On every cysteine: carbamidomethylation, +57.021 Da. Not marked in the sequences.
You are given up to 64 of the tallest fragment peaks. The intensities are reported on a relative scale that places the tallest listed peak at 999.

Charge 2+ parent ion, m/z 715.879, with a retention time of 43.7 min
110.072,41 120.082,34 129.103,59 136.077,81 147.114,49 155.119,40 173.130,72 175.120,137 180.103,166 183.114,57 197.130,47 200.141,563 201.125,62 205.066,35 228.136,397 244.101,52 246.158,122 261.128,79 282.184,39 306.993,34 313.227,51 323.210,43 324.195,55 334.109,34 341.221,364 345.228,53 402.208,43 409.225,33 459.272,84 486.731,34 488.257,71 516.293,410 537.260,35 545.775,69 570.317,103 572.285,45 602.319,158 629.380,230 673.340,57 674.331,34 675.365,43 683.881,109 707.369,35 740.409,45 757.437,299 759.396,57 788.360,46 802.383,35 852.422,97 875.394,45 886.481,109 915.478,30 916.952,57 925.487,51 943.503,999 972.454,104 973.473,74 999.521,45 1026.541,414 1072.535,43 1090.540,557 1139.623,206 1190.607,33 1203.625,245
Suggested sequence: NLLM[+15.9949]GEQLGNVAR (confidence 99%)
Molecular formula: C59H103N19O20S; Share of listed intensity explained: 78%; Backbone bonds with an ion: 11 of 12; Protein match: Protein FAM3B (FAM3B, P58499); Protein's organism: Homo sapiens; Measured neutral mass: 1429.743 Da
Labelled peaks: y1 at 175.120, y2 at 246.158, y3 at 345.228, y4 at 459.272, y5 at 516.293, y6 at 629.380, y7 at 757.437, y8 at 886.481, y9 at 943.503, y10 at 1090.540, y10++ at 545.775, y11 at 1203.625, y11++ at 602.319, b2 at 228.136, b3 at 341.221, b4 at 488.257, b7 at 802.383, y7-NH3 at 740.409, y9-H2O at 925.487, y10-CH4SO at 1026.541, y10-H2O at 1072.535, y10-NH3++ at 537.260, y11-CH4SO at 1139.623, y11-CH4SO++ at 570.317, b3-H2O at 323.210, b3-NH3 at 324.195, a2 at 200.141, a3 at 313.227, prec-CH4SO++ at 683.881, prec-NH3++ at 707.369, int. M[+15.9949]G at 205.066, int. LM[+15.9949] at 261.128, int. M[+15.9949]GE at 334.109

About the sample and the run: In terms of species, the sample is from Homo sapiens. Fragmentation = HCD.